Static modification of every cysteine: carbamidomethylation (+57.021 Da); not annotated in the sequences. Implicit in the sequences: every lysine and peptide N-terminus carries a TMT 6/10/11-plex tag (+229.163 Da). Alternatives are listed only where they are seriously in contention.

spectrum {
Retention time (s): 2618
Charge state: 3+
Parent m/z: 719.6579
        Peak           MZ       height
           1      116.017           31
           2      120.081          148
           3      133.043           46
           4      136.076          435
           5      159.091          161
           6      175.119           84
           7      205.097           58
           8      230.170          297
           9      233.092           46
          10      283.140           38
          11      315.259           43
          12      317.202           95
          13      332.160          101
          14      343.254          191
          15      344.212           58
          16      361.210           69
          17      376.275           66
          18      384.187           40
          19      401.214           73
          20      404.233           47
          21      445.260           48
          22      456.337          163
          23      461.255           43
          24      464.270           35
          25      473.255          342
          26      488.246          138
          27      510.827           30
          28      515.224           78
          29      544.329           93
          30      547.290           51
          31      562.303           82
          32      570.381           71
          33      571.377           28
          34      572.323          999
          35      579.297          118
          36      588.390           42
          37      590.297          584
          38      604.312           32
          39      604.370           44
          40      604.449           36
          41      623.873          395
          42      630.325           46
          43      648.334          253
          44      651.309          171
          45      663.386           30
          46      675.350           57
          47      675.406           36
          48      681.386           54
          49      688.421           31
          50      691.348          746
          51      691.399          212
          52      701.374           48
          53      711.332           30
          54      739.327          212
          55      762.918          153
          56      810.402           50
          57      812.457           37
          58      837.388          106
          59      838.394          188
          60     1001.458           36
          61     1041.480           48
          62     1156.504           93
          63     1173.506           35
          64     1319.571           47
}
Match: YADCVYN(deam)GFWYSPER
Est. probability: 0.99
Modifications: deamidation on N7 | Molecular formula: C97[13C]4H134N21[15N]O29S | Calculated monoisotopic mass: 2155.9512 Da | Mass error: +0.3 ppm | Share of listed intensity explained: 31% | Bond coverage: 12 of 14 | Neutral mass: 2155.952 Da
Identified fragments:
mz,ion
136.076,Imm-Y
230.170,whole tag
739.327,b4
838.394,b5
651.309,y5
159.091,Imm-W
120.081,Imm-F
488.246,y4
579.297,b3
837.388,y6
1156.504,y9
175.119,y1
401.214,y3
810.402,a5
1041.480,y8
1319.571,y10
133.043,Imm-C(cam)
384.187,y3-NH3
1001.458,b6
464.270,b2
1173.506,b8
711.332,a4

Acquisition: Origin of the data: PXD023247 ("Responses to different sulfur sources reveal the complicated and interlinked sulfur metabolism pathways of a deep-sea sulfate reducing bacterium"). The biological material was derived from Oceanidesulfovibrio marinus. Experimental condition: run type: fraction series; strain: CS1; material: cells. The peptides result from digestion with trypsin. MS2 spectra: HCD, acquired on Q Exactive Plus.